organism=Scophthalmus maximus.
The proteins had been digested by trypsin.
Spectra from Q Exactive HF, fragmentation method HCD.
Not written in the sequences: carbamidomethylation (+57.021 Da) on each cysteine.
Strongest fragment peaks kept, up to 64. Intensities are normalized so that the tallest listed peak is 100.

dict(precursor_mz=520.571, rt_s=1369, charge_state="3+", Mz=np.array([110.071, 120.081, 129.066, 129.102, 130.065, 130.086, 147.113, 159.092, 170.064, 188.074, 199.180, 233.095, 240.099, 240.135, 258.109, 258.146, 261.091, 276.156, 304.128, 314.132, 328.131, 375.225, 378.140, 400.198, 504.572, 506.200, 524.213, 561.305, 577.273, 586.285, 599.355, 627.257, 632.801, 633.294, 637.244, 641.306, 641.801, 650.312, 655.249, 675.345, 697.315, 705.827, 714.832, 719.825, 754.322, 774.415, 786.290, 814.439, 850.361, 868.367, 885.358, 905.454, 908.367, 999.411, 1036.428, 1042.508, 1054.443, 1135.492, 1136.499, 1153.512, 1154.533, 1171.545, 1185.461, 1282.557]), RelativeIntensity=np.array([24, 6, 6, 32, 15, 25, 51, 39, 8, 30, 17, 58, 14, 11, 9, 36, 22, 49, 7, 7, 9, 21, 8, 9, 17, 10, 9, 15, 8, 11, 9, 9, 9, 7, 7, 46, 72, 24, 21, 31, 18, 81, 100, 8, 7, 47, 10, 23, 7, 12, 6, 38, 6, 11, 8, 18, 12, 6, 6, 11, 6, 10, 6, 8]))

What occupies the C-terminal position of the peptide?
K, lysine.

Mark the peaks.
y1 +K 147.113 | y2 +E 276.156 | y3 +V 375.225 | y4 +W 561.305 | y5 +N 675.345 | y6 +V 774.415 | y7 +M 905.454 | y8 +H 1042.508 | y9 +E 1171.545 | y9++ 586.285 | y10++ +Q 650.312 | y11++ +E 714.832 | b2 +ME 261.091 | b5 +QEH 655.249 | b5++ 328.131 | b6 +M 786.290 | b7 +V 885.358 | b8 +N 999.411 | y1-H2O 129.102 | y1-NH3 130.086 | y2-H2O 258.146 | y2-NH3++ 130.065 | y9-NH3 1154.533 | y9-H2O++ 577.273 | y10-H2O++ 641.306 | y10-NH3++ 641.801 | y11-H2O++ 705.827 | b5-H2O 637.244 | a2 233.095 | a5 627.257 | internal-EQ-H2O 240.099 | internal-EQ 258.109 | internal-VNW 400.198 | internal-EQEH 524.213 | Imm-H 110.071 | Imm-W 159.092

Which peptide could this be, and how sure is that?
1) MEQEHMVNWVEK - 0.99

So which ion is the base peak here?
Peak m/z 714.832 -> y11++: the last 11 residues (EQEHMVNWVEK), charge 2+.